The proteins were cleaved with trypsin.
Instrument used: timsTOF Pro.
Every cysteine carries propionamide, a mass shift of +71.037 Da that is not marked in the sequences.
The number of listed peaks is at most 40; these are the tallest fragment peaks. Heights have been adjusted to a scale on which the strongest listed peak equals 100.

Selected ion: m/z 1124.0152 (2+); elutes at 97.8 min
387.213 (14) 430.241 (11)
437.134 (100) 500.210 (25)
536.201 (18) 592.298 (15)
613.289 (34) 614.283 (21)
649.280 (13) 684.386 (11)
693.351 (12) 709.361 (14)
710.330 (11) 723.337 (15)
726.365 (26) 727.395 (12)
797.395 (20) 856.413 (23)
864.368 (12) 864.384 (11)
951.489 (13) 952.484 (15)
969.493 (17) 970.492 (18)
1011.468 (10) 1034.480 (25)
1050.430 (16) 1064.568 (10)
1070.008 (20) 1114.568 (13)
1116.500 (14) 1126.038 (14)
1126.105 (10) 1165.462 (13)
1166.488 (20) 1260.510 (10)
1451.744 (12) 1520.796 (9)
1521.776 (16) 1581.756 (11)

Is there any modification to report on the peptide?
No reportable modification.

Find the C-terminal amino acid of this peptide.
Residue: aspartate (D).

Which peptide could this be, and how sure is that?
VETVYTYLLDGESQLVCED
Probability: 0.90
Alternatives: n/a

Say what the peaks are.
437.13 [y3] | 536.20 [y4] | 592.30 [b5] | 649.28 [y5] | 693.35 [b6] | 856.41 [b7] | 864.38 [y7] | 951.49 [b8-H2O] | 952.48 [b8-H2O iso1] | 969.49 [b8] | 970.49 [b8 iso1] | 1050.43 [y9] | 1064.57 [b9-H2O] | 1165.46 [y10] | 1581.76 [b14-NH3]

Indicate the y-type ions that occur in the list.
y3, y4, y5, y7, y9 and y10.

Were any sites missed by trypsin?
The peptide contains none.

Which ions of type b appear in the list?
b5, b6, b7 and b8.